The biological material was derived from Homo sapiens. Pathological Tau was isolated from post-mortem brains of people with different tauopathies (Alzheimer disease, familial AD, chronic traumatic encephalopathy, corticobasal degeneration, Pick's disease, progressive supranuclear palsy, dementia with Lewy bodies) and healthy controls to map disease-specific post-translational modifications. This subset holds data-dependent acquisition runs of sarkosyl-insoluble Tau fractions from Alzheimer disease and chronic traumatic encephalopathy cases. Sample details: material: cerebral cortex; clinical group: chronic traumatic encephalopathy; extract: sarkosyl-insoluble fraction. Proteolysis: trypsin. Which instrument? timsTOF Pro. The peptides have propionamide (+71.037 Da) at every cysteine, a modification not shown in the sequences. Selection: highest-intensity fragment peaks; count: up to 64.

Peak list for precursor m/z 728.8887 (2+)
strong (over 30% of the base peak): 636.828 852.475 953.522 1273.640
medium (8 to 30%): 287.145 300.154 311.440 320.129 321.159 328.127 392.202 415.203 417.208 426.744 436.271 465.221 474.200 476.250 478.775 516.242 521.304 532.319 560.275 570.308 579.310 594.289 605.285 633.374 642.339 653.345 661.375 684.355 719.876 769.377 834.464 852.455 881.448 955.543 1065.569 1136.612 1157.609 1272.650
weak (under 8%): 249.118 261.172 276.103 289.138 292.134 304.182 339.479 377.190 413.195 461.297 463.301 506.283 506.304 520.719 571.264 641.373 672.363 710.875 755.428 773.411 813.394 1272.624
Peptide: ALN[Deamidated]GFTPLHIACK [99%]
PTMs: deamidation on N3; Theoretical neutral mass: 1455.7544 Da; Intensity explained: 45%; Bonds covered: 8 of 12; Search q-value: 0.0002
Ions assigned:
852.475 y7
636.828 y11++
953.522 y8
642.339 y5
1157.609 y10
321.159 y2
426.744 y7++
392.202 y3
605.285 b6
570.308 y10-H2O++
300.154 b3
1272.650 y11
1065.569 b10
684.355 y12-H2O++
579.310 y10++
1136.612 b11
719.876 parent-H2O++
755.428 y6